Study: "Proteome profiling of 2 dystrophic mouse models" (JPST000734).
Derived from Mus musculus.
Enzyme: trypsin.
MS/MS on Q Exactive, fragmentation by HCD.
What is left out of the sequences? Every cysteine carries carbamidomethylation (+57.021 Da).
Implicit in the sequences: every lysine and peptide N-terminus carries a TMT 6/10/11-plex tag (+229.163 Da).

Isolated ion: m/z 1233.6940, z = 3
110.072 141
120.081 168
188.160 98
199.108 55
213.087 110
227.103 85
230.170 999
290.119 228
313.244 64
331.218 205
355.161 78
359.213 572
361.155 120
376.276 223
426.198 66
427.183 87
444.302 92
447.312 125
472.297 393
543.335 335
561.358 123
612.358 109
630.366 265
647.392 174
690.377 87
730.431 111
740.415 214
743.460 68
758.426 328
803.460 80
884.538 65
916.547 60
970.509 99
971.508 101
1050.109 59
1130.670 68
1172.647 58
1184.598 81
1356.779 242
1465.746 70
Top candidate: ELASQPDVDGFLVGGASLKPEFVD[-18.0106]IINAK, 85%
Modifications: dehydration on D24 | Precursor mass error: +1.7 ppm | Bond coverage: 14 of 28 | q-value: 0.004 | Protein match: Triosephosphate isomerase (Tpi1, P17751) | Location: 220-248 | Precursor neutral mass: 3698.060 Da | Stretches of unproven order: P6-D7, V8-D9, G10-V13, G14-K19, P20-E21, F22-V23, D24-I26
Peaks accounted for:
tag ion: 230.17
b1: 359.21
b2: 472.30
b3: 543.34
b5: 758.43
b4: 630.37
y10: 1356.78
y1: 376.28
b5-H2O: 740.42
a1: 331.22
immonium F: 120.08
y2: 447.31
y3: 561.36
a5: 730.43
internal-PD: 213.09
b4-H2O: 612.36
b7 iso1: 971.51
b7: 970.51
a2: 444.30
internal-PDVD: 427.18
internal-PE: 227.10
b9: 1184.60
y8: 1130.67
y6: 884.54
y16++: 1050.11
internal-PE-CO: 199.11